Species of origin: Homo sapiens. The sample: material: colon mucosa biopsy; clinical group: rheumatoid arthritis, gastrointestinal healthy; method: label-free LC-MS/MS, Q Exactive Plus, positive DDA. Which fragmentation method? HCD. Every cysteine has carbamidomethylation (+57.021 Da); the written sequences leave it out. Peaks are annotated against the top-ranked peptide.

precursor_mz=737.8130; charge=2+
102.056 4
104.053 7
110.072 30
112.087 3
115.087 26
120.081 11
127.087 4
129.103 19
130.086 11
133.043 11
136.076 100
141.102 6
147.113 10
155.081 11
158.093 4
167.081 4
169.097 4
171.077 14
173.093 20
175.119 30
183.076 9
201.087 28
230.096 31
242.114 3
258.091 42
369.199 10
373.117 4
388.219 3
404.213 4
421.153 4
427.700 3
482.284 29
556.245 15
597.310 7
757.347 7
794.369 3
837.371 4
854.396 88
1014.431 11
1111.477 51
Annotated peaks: a1+ (102.056); Imm-H (110.072); Imm-R-NH3 (112.087); Imm-C(cam) (133.043); Imm-Y (136.076); y1-NH3+ (158.093); a2+ (173.093); y1+ (175.119); b2-H2O+ (183.076); b2+ (201.087); int PC-CO (230.096); int PC (258.091); y3+ (369.199); int PCD (373.117); int YPC (421.153); y7++ (427.700); y4+ (482.284); y9++ (556.245); y5+ (597.310); y6+ (757.347); y7-NH3+ (837.371); y7+ (854.396); y8+ (1014.431); y9+ (1111.477)
Putative IDs:
#1 EAYPCPCDIGHR [0.99]
Elemental formula: C61H91N19O20S2; Monoisotopic mass: 1473.6129 Da; Share of listed intensity explained: 79%; Bonds covered: 9 of 11; Protein's organism: Homo sapiens